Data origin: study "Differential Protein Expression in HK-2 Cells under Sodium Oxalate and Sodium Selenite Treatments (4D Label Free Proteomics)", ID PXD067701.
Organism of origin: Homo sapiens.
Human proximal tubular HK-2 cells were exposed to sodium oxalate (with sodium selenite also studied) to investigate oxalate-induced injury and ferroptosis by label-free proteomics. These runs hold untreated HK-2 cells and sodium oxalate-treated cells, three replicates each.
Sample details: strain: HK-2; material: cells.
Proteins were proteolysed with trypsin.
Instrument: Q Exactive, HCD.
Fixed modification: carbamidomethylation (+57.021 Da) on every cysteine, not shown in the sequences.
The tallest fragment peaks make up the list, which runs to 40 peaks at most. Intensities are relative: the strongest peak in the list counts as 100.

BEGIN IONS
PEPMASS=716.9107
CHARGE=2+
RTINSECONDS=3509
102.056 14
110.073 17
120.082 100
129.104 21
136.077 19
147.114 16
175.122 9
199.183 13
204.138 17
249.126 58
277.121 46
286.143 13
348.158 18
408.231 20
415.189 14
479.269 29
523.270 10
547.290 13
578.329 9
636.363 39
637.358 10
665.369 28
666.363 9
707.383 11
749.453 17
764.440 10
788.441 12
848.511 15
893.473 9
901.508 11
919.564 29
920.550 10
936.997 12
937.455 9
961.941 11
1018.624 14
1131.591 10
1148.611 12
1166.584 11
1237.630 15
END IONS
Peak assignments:
ion	m/z
y1	175.12
y5	636.36
y6	749.45
y7	848.51
y8	919.56
y9	1018.62
b3	286.14
b4	415.19
b7-H2O	666.36
Imm-E	102.06
Imm-H	110.07
ID: DGLEVAVLPHNIR, high
Share of listed intensity explained: 25%
Bond coverage: 7 of 12
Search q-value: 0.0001
Protein match: Protein RRP5 homolog (PDCD11, Q14690)
Taxon: Homo sapiens
Residues whose order the peaks leave open: D1-L3, P9-I12